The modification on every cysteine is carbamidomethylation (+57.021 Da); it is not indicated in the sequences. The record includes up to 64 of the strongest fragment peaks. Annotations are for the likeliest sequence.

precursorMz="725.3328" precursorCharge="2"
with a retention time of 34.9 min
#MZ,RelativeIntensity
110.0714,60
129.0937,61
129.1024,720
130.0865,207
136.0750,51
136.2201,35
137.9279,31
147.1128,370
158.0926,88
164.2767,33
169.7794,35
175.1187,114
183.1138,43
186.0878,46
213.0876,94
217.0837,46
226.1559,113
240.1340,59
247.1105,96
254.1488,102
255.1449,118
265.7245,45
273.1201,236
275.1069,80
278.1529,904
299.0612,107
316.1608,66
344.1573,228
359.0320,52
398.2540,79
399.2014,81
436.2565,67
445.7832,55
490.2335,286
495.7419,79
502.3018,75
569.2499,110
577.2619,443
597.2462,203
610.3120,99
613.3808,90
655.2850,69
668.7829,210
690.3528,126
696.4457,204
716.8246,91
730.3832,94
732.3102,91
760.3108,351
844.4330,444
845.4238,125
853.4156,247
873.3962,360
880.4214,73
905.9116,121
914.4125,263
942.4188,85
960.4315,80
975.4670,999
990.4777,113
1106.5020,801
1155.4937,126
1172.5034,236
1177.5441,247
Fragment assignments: immonium H 110.07, y1-H2O 129.10, y1-NH3 130.09, immonium Y 136.08, y1 147.11, internal PD 213.09, y2 278.15, y4 490.23, y8++ 495.74, a5 569.25, y5 577.26, b5 597.25, y11++ 668.78, y6 690.35, prec-NH3++ 716.82, a6 732.31, b6 760.31, y7 853.42, b7 873.40, b8-H2O 942.42, b8 960.43, y8 990.48, b10-NH3 1155.49, b10 1172.50
Leading candidate: ICAN[+0.9840]HYISPDMK
Confidence: firm, 99%
Alternative assignments: none
Modified residues: deamidation on N4
Molecular formula: C62H96N16O20S2
Precursor error: +5.7 ppm
Share of listed intensity explained: 49%
Protein: E3 SUMO-protein ligase RanBP2 (RANBP2, P49792)
Location: 1242-1253

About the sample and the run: The material is from Homo sapiens. Proteins were subjected to digestion with trypsin. MS2 fragmentation method: HCD.